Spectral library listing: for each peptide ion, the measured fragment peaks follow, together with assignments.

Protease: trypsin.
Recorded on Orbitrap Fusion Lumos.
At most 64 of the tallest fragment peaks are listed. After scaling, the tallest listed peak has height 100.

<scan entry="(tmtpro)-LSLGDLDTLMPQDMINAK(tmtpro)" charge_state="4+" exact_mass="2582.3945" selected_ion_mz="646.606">
<ions>
<pt mz="115.086" y="3.9"/>
<pt mz="198.123" y="4.0" assignment="int PQ-CO"/>
<pt mz="215.139" y="3.9" assignment="int TL"/>
<pt mz="217.081" y="6.4" assignment="int DT"/>
<pt mz="217.134" y="3.4"/>
<pt mz="226.118" y="13.7" assignment="int PQ"/>
<pt mz="226.814" y="24.1"/>
<pt mz="226.830" y="14.3"/>
<pt mz="229.118" y="5.6" assignment="int DL"/>
<pt mz="244.092" y="4.2" assignment="int QD"/>
<pt mz="245.127" y="3.3"/>
<pt mz="286.139" y="6.1" assignment="int LGD"/>
<pt mz="300.705" y="7.1"/>
<pt mz="301.676" y="5.5"/>
<pt mz="305.214" y="7.3" assignment="tag ion"/>
<pt mz="312.154" y="10.9" assignment="int LDT-H2O"/>
<pt mz="330.165" y="5.2" assignment="int LDT"/>
<pt mz="341.144" y="66.6" assignment="int PQD"/>
<pt mz="344.144" y="3.3" assignment="int DLD"/>
<pt mz="388.288" y="4.8"/>
<pt mz="396.188" y="4.4"/>
<pt mz="401.165" y="5.7" assignment="int GDLD"/>
<pt mz="404.765" y="3.9"/>
<pt mz="418.297" y="20.8" assignment="b1"/>
<pt mz="444.190" y="8.2"/>
<pt mz="451.319" y="65.1" assignment="y1"/>
<pt mz="452.277" y="7.8"/>
<pt mz="472.184" y="32.5" assignment="int MPQD"/>
<pt mz="487.320" y="10.9" assignment="b2-H2O"/>
<pt mz="505.330" y="31.2" assignment="b2"/>
<pt mz="522.356" y="40.1" assignment="y2"/>
<pt mz="547.340" y="7.0"/>
<pt mz="551.307" y="10.0"/>
<pt mz="560.312" y="11.2"/>
<pt mz="564.401" y="8.0"/>
<pt mz="585.268" y="6.9" assignment="int PQDMI"/>
<pt mz="593.854" y="13.7"/>
<pt mz="607.850" y="10.8"/>
<pt mz="610.832" y="19.1" assignment="y8^2"/>
<pt mz="618.415" y="15.0" assignment="b3"/>
<pt mz="619.366" y="13.8" assignment="y3-NH3"/>
<pt mz="636.398" y="80.1" assignment="y3"/>
<pt mz="660.423" y="11.6"/>
<pt mz="675.434" y="15.6" assignment="b4"/>
<pt mz="711.469" y="4.0"/>
<pt mz="732.455" y="4.2" assignment="y4-NH3"/>
<pt mz="749.484" y="15.8" assignment="y4"/>
<pt mz="773.509" y="9.4"/>
<pt mz="789.455" y="4.0"/>
<pt mz="790.461" y="100.0" assignment="b5"/>
<pt mz="808.526" y="8.6"/>
<pt mz="880.519" y="9.8" assignment="y5"/>
<pt mz="903.543" y="12.9" assignment="b6"/>
<pt mz="995.547" y="9.2" assignment="y6"/>
<pt mz="1017.593" y="3.9"/>
<pt mz="1018.573" y="15.8" assignment="b7"/>
<pt mz="1075.599" y="3.4"/>
<pt mz="1101.603" y="18.5" assignment="b8-H2O"/>
<pt mz="1119.619" y="12.3" assignment="b8"/>
<pt mz="1214.696" y="6.0" assignment="b9-H2O"/>
<pt mz="1220.661" y="4.1" assignment="y8"/>
<pt mz="1232.705" y="6.3" assignment="b9"/>
<pt mz="1345.730" y="7.3" assignment="b10-H2O"/>
<pt mz="1363.733" y="5.9" assignment="b10"/>
</ions>
</scan>
How sure: 0.99

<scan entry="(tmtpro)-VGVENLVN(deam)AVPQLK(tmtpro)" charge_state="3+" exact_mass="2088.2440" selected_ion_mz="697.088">
<ions>
<pt mz="136.075" y="10.8"/>
<pt mz="226.118" y="19.3" assignment="int PQ"/>
<pt mz="226.809" y="3.3"/>
<pt mz="226.824" y="53.7"/>
<pt mz="230.170" y="3.9"/>
<pt mz="233.180" y="6.0"/>
<pt mz="244.092" y="7.7" assignment="int EN"/>
<pt mz="280.690" y="4.0"/>
<pt mz="286.139" y="3.4" assignment="int GVE"/>
<pt mz="305.214" y="9.6" assignment="tag ion"/>
<pt mz="328.186" y="6.1" assignment="int LVN(deam)"/>
<pt mz="337.729" y="6.8"/>
<pt mz="339.202" y="4.5" assignment="int PQL"/>
<pt mz="345.212" y="10.3"/>
<pt mz="374.187" y="4.3"/>
<pt mz="386.747" y="8.1" assignment="y4-NH3^2"/>
<pt mz="388.288" y="6.7"/>
<pt mz="395.261" y="28.4" assignment="y4^2"/>
<pt mz="402.232" y="32.4"/>
<pt mz="404.282" y="10.8" assignment="b1"/>
<pt mz="451.319" y="47.8" assignment="y1"/>
<pt mz="458.774" y="36.0"/>
<pt mz="461.304" y="10.2" assignment="b2"/>
<pt mz="485.798" y="9.8"/>
<pt mz="508.308" y="4.6"/>
<pt mz="546.356" y="5.7"/>
<pt mz="548.371" y="22.6"/>
<pt mz="560.371" y="35.8" assignment="b3"/>
<pt mz="564.403" y="45.7" assignment="y2"/>
<pt mz="565.297" y="4.5"/>
<pt mz="587.328" y="8.8"/>
<pt mz="620.356" y="4.8"/>
<pt mz="659.444" y="3.9"/>
<pt mz="675.432" y="4.7" assignment="y3-NH3"/>
<pt mz="687.399" y="4.7"/>
<pt mz="689.417" y="33.1" assignment="b4"/>
<pt mz="692.462" y="9.1" assignment="y3"/>
<pt mz="707.388" y="7.3"/>
<pt mz="726.397" y="3.8"/>
<pt mz="745.383" y="3.5"/>
<pt mz="785.455" y="5.2"/>
<pt mz="786.466" y="7.5"/>
<pt mz="788.497" y="5.4"/>
<pt mz="789.513" y="100.0" assignment="y4"/>
<pt mz="803.457" y="92.8" assignment="b5"/>
<pt mz="826.388" y="4.4"/>
<pt mz="827.393" y="7.3"/>
<pt mz="836.410" y="3.8"/>
<pt mz="888.548" y="4.7" assignment="a6"/>
<pt mz="889.525" y="3.9"/>
<pt mz="899.538" y="5.2"/>
<pt mz="916.540" y="30.5" assignment="b6"/>
<pt mz="967.453" y="4.8"/>
<pt mz="973.460" y="3.3"/>
<pt mz="974.460" y="7.3"/>
<pt mz="975.461" y="11.1"/>
<pt mz="1009.588" y="2.7"/>
<pt mz="1015.613" y="6.3" assignment="b7"/>
<pt mz="1016.604" y="3.7"/>
<pt mz="1074.652" y="2.9" assignment="y7"/>
<pt mz="1130.637" y="13.5" assignment="b8"/>
<pt mz="1156.219" y="3.1"/>
<pt mz="1185.644" y="2.9"/>
<pt mz="1201.676" y="8.7" assignment="b9"/>
</ions>
</scan>
How sure: 0.99